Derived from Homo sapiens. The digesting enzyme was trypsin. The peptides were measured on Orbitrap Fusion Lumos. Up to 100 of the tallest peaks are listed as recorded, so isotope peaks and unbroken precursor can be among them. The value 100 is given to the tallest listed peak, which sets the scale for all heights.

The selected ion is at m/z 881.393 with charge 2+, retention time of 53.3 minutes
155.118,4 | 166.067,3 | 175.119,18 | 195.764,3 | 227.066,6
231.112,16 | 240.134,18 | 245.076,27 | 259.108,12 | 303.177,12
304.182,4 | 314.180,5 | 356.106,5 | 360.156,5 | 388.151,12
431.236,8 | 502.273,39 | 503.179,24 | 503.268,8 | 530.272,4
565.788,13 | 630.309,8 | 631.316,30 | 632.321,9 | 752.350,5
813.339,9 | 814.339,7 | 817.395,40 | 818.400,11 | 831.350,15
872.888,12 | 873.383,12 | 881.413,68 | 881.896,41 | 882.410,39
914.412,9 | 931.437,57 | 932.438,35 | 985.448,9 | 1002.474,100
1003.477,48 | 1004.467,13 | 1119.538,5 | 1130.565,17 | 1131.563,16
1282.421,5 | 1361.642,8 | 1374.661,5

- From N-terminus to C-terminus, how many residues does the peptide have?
  14 residues long.

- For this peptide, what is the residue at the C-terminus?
  R, arginine.

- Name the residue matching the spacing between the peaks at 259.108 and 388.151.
  The separation is 129.043, consistent with glutamate (E) at residue mass 129.043.

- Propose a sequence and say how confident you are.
  #1 (pyro)-QFEDEKANWEAQQR (confident)

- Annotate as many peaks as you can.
  1002.474,y8
931.437,y7
1003.477,y8 isotope
817.395,y6
502.273,y4
932.438,y7 isotope
631.316,y5
245.076,internal ED
503.179,b4
175.119,y1
1130.565,y9
1131.563,y9 isotope
231.112,a2
831.350,b7
565.788,y9++
259.108,b2
872.888,p-NH3++
303.177,y2
873.383,p-NH3++ isotope
388.151,b3
818.400,y6 isotope
813.339,b7-H2O
632.321,y5 isotope
985.448,y8-NH3
914.412,y7-NH3
630.309,y10++
431.236,y3
814.339,b7-H2O isotope
227.066,internal ED-H2O
360.156,a3
314.180,internal KAN
752.350,y12++
304.182,y2 isotope